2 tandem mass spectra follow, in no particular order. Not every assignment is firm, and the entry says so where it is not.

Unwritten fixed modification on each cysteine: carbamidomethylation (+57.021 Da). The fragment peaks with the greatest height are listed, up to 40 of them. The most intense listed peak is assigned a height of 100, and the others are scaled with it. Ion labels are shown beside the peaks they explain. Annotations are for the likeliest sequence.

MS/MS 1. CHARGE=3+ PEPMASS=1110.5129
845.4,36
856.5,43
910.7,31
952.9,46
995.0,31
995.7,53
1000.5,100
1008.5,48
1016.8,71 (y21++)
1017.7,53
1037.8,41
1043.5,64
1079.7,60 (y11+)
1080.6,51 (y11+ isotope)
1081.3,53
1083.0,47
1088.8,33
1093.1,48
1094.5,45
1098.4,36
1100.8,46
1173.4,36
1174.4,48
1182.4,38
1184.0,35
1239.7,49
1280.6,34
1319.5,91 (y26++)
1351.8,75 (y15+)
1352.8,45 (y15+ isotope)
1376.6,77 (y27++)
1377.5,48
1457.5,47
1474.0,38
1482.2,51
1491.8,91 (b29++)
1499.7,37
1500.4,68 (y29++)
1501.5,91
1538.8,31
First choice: EAESCDCLQGFQ(+0.98)LTHSLGGGTGSGM(+15.99)GTLLISK via the M+1 peak (tentative, 50%); EAESCDCLQ(+0.98)GFQLTHSLGGGTGSGM(+15.99)GTLLISK via the M+1 peak (speculative, 35%)

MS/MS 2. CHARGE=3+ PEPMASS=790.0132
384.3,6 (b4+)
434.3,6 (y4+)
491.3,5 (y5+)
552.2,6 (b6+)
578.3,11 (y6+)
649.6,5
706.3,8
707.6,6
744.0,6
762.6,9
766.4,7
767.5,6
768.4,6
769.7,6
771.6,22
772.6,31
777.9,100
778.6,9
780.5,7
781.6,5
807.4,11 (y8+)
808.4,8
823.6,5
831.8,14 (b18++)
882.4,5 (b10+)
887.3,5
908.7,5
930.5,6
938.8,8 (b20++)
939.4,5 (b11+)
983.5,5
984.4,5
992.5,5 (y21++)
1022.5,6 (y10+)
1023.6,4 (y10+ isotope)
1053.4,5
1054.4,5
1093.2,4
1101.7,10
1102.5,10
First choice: APNTPASGAN(+0.98)GDGSM(+15.99)SQTQSGSTVK via the M+1 peak (fair, 65%); APNTPASGAN(+0.98)GDGSM(+15.99)SQ(+0.98)TQSGSTVK (speculative, 15%)
From protein: Protease 1 (P15636)
Position in protein: 287-311

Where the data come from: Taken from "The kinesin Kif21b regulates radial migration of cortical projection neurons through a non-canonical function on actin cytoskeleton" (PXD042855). The sample was sourced from Mus musculus. The study examines how the kinesin Kif21b controls radial migration of cortical projection neurons, including a role on the actin cytoskeleton. Kif21b was immunoprecipitated from embryonic day 18 mouse cortex, alongside control IgG, to identify interacting proteins by LC-MS/MS. Runs fall into two acquisition batches. The protein sample was treated with trypsin for digestion. Acquired on Orbitrap Exploris 480 with CID. Low-resolution MS/MS; allow 0.5 m/z on fragment masses.